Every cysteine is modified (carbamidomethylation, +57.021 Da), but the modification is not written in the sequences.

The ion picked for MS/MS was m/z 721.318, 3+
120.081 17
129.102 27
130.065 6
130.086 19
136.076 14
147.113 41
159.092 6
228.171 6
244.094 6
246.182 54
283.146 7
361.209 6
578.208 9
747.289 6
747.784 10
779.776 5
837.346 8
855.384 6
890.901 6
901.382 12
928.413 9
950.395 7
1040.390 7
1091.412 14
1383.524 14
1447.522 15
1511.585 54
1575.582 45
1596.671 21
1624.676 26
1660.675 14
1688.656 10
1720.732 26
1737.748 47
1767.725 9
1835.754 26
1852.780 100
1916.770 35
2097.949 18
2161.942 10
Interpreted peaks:
y1-H2O 129.102
y1-NH3 130.086
Imm-Y 136.076
y1 147.113
y2-H2O 228.171
y2 246.182
y3 361.209
b8 1040.390
b9-CH4SO 1091.412
b11-CH4SO 1383.524
b11 1447.522
b12-CH4SO 1511.585
b12 1575.582
b13 1688.656
b14-CH4SO 1737.748
b15-CH4SO 1852.780
b15 1916.770
precursor 2161.942
Peptide candidates:
1) DQM(+15.99)QQQLNDYEQLLDVK plus a calcium ion in place of two protons (+37.947 Da), site not determined 40%
Neutral mass: 2160.932 Da

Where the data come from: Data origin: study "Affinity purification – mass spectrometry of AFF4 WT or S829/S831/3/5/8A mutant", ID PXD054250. The biological source of the sample is Homo sapiens. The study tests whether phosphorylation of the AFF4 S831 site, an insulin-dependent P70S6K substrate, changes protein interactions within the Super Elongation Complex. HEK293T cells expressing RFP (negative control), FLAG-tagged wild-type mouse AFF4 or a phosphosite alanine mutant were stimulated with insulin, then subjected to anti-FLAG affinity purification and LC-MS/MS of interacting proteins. The sample: strain: HEK293T; material: cells; treatment: insulin; dose: 100 nM; time: 30 min; extract: anti-FLAG immunoprecipitation. Protein digestion was performed with trypsin. Data acquired on Orbitrap Fusion Lumos. Multiply charged fragments may be listed at their singly charged m/z, since the data were charge-deconvoluted.